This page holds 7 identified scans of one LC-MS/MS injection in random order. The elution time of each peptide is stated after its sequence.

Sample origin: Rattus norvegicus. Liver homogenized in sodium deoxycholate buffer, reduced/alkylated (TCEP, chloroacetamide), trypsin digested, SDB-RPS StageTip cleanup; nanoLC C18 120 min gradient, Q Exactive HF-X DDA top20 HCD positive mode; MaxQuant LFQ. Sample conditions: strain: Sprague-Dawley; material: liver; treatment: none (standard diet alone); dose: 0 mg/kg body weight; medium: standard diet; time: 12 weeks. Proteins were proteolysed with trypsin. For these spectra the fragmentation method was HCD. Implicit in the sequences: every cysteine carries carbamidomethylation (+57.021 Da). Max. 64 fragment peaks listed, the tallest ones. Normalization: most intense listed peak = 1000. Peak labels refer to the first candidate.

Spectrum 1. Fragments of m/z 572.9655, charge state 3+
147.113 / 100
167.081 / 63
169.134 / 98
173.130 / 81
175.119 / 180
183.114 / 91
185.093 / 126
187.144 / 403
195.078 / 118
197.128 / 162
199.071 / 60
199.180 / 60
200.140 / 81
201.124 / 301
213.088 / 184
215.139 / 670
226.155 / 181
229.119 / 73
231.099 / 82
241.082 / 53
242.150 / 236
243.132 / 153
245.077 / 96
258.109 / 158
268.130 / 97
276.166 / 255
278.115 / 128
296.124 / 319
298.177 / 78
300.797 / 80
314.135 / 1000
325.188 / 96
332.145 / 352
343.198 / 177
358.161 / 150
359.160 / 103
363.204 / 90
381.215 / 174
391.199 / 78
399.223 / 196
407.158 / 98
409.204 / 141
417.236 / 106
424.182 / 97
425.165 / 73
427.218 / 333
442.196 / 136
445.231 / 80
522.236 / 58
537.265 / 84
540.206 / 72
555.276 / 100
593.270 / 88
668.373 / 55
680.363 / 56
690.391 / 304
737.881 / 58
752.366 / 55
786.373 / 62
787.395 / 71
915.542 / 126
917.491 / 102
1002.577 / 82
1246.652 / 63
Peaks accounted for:
175.119	y1
215.139	a2
243.132	b2
276.166	y2
296.124	int ESP-H2O
314.135	int ESP
358.161	b3
680.363	y12 2+
690.391	y6
737.881	y13 2+
915.542	y8
1002.577	y9
1246.652	y11
Shortlist:
1. LEDIN[Deamidated]ESPKPLGFTR (prob. 95%)
Elution time: 85.3 minutes

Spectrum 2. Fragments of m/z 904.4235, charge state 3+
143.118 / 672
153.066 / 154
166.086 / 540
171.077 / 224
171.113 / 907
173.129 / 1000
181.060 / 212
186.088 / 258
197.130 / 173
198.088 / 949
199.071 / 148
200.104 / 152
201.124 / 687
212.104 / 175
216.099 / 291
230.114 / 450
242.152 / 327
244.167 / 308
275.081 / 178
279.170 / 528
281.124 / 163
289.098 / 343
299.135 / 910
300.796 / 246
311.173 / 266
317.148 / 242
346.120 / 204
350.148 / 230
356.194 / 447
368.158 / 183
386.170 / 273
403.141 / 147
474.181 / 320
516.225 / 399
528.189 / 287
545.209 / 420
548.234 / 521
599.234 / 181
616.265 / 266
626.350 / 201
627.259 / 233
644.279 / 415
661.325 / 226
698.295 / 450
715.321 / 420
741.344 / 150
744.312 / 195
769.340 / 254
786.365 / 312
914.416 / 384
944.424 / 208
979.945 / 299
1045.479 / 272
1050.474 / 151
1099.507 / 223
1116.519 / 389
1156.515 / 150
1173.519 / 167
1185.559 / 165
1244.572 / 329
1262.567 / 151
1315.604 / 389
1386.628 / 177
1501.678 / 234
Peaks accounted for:
143.118	a2
166.086	y1
171.113	b2
198.088	int SGA-H2O
200.104	int GAA
212.104	int AAS-H2O
216.099	int SGA
230.114	int AAS
242.152	b3
279.170	y2
299.135	int STQ-H2O
317.148	int STQ
346.120	int ANC
356.194	b4
403.141	int NCQ
474.181	int ANCQ
516.225	b5
627.259	b6-NH3
644.279	b6
698.295	b7-NH3
715.321	b7
741.344	b14-NH3 2+
769.340	b8-NH3
786.365	b8
914.416	b9
944.424	b19 2+
979.945	b20 2+
1050.474	b22-NH3 2+
1099.507	b11
1173.519	b24 2+
1244.572	b12-H2O
1262.567	b12
Shortlist:
1. AVANCQAAQGQYVHTGSSGAASTQSLF (prob. 99%)
Elution time: 91.2 minutes

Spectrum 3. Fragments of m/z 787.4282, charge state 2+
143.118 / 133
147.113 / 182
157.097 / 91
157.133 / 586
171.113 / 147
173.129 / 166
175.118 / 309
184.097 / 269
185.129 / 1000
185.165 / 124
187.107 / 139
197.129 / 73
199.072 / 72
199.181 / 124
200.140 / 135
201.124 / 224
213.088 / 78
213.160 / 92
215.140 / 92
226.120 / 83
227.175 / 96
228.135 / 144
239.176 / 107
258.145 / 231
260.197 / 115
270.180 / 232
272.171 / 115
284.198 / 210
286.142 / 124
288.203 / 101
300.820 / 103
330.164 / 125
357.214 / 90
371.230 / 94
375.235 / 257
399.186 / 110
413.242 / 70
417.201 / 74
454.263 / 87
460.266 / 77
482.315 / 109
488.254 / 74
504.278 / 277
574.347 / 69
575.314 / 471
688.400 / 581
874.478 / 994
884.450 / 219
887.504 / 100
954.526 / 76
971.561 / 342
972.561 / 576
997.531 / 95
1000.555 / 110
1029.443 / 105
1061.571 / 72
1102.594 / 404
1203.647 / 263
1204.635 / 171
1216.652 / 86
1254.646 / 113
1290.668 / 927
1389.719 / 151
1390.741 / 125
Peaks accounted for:
157.133	a2
173.129	int SI-CO
175.118	y1
185.129	b2
185.165	int LV-CO
187.107	int VS
201.124	int SI
213.160	int LV
284.198	b3
288.203	y2
330.164	int TK[Succinyl]
371.230	b4
375.235	y3
399.186	int STK[Succinyl]-H2O
417.201	int STK[Succinyl]
454.263	b5-H2O
504.278	y4
575.314	y5
688.400	y6
874.478	y7
1102.594	y8
1203.647	y9
1290.668	y10
Shortlist:
1. ALVSTK[Succinyl]WLAESIR (prob. 90%)
Elution time: 127.8 minutes

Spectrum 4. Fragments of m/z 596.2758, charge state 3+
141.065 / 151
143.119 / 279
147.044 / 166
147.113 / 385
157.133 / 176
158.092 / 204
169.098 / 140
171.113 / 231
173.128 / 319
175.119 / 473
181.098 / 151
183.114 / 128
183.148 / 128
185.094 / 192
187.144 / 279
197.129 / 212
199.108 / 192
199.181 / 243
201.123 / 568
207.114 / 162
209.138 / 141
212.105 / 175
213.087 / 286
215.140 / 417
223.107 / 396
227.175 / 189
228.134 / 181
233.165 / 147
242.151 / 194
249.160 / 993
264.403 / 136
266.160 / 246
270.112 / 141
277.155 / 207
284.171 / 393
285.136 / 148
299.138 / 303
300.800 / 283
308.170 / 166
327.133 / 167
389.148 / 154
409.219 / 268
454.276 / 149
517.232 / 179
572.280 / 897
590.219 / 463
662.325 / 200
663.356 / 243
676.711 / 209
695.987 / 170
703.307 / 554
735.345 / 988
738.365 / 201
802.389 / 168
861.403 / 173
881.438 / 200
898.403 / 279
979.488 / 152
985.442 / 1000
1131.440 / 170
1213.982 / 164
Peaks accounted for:
158.092	y1-NH3
175.119	y1
389.148	int DCL
409.219	y3
572.280	y4
590.219	b5
703.307	b6
735.345	y5
802.389	b7
898.403	y6
985.442	y7
Shortlist:
1. N[Deamidated]AKDCLVSYYYFSR (prob. 95%)
Elution time: 108.2 minutes

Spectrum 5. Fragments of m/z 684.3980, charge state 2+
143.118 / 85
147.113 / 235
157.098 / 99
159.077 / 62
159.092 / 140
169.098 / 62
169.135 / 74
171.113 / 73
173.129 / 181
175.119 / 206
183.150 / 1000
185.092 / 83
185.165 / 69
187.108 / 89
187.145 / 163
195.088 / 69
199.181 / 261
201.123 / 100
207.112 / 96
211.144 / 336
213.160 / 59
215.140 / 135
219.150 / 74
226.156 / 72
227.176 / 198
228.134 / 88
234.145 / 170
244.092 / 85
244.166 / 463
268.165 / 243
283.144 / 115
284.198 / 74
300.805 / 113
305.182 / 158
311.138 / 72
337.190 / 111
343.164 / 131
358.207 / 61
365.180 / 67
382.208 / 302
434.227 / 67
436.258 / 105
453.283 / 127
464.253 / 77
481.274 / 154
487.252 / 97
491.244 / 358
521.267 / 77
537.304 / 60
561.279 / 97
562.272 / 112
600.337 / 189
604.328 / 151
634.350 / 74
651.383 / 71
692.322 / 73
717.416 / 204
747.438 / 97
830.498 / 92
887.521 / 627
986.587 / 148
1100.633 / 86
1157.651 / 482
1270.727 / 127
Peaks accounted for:
143.118	int LG-CO
147.113	y1
157.098	int VG
159.077	int AS
171.113	int LG
183.150	a2
199.181	int LL-CO
211.144	b2
227.176	int LL
234.145	y2
268.165	b3
284.198	int GLL
305.182	y3
365.180	b4-NH3
382.208	b4
434.227	y4
453.283	a5
464.253	b5-NH3
481.274	b5
491.244	y5
521.267	b6-NH3
604.328	y6
634.350	b7-NH3
651.383	b7
717.416	y7
747.438	b8-NH3
830.498	y8
887.521	y9
986.587	y10
1100.633	y11
1157.651	y12
1270.727	y13
Shortlist:
1. PLGNVGLLIGEASK (prob. 99%)
Elution time: 115.4 minutes

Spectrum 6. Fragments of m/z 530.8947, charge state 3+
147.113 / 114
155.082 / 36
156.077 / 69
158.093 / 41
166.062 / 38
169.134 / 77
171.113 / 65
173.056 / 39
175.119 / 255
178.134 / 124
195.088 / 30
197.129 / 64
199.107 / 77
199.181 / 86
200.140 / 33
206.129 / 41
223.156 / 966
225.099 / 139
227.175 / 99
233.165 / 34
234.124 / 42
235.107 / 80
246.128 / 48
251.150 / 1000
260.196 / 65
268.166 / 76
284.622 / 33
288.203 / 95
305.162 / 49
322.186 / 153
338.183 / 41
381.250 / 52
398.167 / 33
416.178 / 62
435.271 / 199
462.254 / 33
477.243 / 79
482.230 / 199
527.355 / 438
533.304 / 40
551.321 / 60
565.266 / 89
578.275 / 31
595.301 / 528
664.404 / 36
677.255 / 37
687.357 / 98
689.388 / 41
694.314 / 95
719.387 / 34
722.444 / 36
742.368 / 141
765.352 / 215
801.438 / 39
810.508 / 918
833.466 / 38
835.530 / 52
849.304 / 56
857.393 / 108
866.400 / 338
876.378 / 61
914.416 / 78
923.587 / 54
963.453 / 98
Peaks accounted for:
158.093	y1-NH3
173.056	b2
175.119	y1
305.162	y2-NH3
322.186	y2
398.167	b4-H2O
416.178	b4
435.271	y3
578.275	y4-NH3
595.301	y4
677.255	b6
742.368	y5
849.304	b8
857.393	y6
914.416	y7
Shortlist:
1. GDKDCTGN[Deamidated]FCLFR (prob. 99%)
Elution time: 91.0 minutes

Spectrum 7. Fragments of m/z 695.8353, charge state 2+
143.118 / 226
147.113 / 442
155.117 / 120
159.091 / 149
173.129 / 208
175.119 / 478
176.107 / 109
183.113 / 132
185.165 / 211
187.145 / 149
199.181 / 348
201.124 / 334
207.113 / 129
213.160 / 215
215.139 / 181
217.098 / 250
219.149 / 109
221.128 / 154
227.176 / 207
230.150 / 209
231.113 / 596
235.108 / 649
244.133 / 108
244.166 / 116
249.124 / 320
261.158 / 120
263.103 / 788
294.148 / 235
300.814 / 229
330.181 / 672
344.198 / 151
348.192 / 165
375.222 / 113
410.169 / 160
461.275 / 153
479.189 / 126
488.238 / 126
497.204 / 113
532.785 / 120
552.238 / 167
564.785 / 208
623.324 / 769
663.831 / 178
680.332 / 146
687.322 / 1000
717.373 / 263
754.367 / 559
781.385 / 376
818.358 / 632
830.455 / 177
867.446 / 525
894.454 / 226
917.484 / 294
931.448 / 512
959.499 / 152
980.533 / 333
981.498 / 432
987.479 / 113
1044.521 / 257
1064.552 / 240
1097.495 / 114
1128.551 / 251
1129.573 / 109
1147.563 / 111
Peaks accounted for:
147.113	y1
230.150	y2-CH4SO
235.108	a2
263.103	b2
294.148	y2
330.181	int FSL-H2O
348.192	int FSL
410.169	b3
479.189	b4-H2O
488.238	y4-CH4SO
497.204	b4
532.785	y9-CH4SO 2+
552.238	y4
564.785	y9 2+
663.831	p-CH4SO 2+
680.332	y5
687.322	p-NH3 2+
717.373	y6-CH4SO
781.385	y6
894.454	y7
981.498	y8
1097.495	b9
1128.551	y9
Shortlist:
1. FDFSLTKEEM[Oxidation]K (prob. 99%)
Elution time: 114.5 minutes